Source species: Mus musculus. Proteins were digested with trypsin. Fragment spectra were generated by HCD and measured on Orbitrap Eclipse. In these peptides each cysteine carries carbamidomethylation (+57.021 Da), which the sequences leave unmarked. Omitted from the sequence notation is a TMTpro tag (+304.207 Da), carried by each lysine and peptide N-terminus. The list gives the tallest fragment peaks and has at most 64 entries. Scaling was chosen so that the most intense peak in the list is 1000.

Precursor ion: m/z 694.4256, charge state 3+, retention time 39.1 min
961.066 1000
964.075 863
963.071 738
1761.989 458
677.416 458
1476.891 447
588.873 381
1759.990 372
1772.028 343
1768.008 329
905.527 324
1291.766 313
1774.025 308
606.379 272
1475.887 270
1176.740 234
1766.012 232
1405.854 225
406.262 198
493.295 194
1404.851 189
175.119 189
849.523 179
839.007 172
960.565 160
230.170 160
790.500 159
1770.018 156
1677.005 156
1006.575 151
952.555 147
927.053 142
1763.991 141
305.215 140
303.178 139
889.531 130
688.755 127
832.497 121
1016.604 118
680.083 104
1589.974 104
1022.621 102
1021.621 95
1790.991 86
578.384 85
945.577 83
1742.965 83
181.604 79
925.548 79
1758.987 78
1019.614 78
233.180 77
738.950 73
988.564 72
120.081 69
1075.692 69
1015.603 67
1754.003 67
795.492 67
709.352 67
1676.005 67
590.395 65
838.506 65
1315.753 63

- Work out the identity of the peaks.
  y1 +R 175.12
y4 +NQK 849.52
y6 +II 1075.69
y7 +T 1176.74
y7++ 588.87
y8 +D 1291.77
y9 +I 1404.85
y10 +A 1475.89
y12 +SI 1676.01
y12++ 838.51
b1 +T 406.26
b2 +S 493.30
b3 +I 606.38
b4 +A 677.42
b5 +I 790.50
b6 +D 905.53
b7 +T 1006.58
y2-NH3 590.40
y4-NH3 832.50
y5-NH3 945.58
b7-H2O 988.56
a3 578.38
p-NH3+++ 688.76
whole tag 305.22
y9 13C 1405.85
y10 13C 1476.89

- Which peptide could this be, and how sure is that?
  TSIAIDTIINQKR (99%)

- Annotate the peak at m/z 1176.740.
  At m/z 1176.740: y7, corresponding to the last 7 residues (TIINQKR), charge 1+.